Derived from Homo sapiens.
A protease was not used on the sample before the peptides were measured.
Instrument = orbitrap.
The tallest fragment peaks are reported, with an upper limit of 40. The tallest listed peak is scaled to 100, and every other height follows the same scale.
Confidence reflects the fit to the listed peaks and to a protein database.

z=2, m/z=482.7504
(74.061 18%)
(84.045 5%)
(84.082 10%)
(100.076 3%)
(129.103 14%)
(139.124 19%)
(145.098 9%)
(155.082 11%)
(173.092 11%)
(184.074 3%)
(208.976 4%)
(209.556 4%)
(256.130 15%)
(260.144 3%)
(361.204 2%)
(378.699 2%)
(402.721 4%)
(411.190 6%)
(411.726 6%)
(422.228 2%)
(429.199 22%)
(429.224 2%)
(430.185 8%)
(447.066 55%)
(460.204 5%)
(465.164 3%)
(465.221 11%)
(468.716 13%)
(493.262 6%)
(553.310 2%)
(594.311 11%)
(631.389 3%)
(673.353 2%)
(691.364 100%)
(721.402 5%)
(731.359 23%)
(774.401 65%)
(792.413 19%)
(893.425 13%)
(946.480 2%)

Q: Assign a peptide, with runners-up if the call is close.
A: ATTPTATSSK - confident, 99%

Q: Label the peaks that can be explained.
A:
74.061,T immonium
84.082,K-NH3 immonium
129.103,y1-H2O
145.098,a2
155.082,b2-H2O
173.092,b2
256.130,b3-H2O
422.228,y4
493.262,y5
594.311,y6
673.353,y7-H2O
691.364,y7
731.359,b8
774.401,y8-H2O
792.413,y8